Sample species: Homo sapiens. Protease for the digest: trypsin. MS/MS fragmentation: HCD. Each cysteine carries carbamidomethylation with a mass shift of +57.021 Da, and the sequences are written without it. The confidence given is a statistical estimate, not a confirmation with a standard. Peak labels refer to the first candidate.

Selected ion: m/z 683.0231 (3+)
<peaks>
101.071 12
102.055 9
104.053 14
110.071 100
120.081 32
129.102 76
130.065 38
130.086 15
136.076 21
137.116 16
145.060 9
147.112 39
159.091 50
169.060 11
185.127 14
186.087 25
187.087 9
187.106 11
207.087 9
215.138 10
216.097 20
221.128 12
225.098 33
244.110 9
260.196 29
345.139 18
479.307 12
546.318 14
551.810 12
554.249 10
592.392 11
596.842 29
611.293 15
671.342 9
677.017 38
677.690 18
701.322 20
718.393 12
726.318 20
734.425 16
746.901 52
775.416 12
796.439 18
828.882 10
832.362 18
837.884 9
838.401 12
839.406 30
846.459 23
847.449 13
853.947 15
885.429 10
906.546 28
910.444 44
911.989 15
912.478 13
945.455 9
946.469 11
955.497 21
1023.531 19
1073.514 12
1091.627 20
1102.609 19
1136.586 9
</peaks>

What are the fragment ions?
mz,ion
147.112,y1+
260.196,y2+
775.416,y7+
846.459,y8+
1102.609,y11+
551.810,y11++
911.989,y17++
955.497,y18++
225.098,b2+
554.249,b5+
701.322,b6+
832.362,b7+
945.455,b8+
1073.514,b10+
837.884,b16++
129.102,y1-H2O+
130.086,y1-NH3+
207.087,b2-H2O+
828.882,b16-H2O++
885.429,b17-H2O++
677.017,p-H2O+++
102.055,E immonium
104.053,M immonium
110.071,H immonium
120.081,F immonium

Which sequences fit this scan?
  HSTLDFMLGAKADGETILK (confident)

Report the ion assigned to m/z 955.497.
m/z 955.497 corresponds to y18++, i.e. the last 18 residues (STLDFMLGAKADGETILK), charge 2+.

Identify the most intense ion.
The annotation at m/z 110.071 is H immonium, which stands for the immonium ion of histidine.

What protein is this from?
Spermine synthase (SMS, P52788), residues 6 to 24.